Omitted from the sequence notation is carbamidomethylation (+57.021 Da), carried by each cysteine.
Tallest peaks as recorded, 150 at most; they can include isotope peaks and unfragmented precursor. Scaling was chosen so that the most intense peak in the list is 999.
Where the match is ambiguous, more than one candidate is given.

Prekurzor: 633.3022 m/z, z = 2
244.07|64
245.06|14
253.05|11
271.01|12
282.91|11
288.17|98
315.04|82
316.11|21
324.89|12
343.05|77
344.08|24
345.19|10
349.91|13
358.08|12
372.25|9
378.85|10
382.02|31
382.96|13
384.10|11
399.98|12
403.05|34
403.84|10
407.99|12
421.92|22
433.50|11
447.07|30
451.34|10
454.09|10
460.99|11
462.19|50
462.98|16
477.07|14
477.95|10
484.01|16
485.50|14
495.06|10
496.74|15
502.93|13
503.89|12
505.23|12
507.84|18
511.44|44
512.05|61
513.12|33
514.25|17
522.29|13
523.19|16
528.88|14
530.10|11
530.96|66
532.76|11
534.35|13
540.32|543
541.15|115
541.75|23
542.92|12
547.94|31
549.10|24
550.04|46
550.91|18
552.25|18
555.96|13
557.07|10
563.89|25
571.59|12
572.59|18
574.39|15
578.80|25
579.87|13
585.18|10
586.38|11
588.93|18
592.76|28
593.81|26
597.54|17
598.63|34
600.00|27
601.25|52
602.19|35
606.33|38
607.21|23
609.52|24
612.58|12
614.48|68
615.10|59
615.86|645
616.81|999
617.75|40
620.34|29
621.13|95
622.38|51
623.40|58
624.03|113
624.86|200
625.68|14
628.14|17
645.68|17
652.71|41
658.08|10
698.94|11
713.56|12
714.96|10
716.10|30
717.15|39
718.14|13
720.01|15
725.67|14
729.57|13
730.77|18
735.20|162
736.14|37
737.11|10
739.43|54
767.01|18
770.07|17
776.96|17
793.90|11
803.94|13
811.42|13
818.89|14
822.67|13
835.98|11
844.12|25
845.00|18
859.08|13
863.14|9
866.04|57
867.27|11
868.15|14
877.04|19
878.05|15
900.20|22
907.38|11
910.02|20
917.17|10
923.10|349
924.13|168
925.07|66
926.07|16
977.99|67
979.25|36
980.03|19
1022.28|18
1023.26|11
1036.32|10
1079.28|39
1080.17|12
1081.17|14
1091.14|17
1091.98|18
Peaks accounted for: b3 = 244.07; y2 = 288.17; a4 = 315.04; b4 = 343.05; b5-18 = 382.02; y3 = 403.05; y10^2 = 540.32; y4 = 550.04; y4 iso1 = 550.91; y5 = 621.13; p-18^2 = 624.03; b8 = 716.10; y6-18 = 717.15; y6-18 iso1 = 718.14; y6 = 735.20; y6 iso1 = 736.14; y8 = 923.10; y8 iso1 = 924.13; y10 = 1079.28; y10 iso1 = 1080.17
What it could be: {"SVGVGMNAM[Oxidation]DLR": 0.99}
PTMs: oxidation on M9 | Molecular formula: C50H88N16O18S2 | Theoretical neutral mass: 1264.5904 Da | Precursor error: -0.4 ppm | Explained intensity: 31% | Neutral mass: 1264.590 Da | Residues the ladder does not order: S1-V2, G5-M6, L11-R12

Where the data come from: Proteins were digested with trypsin. Fragmentation method: CID. Fragment m/z values are accurate only to about 0.5.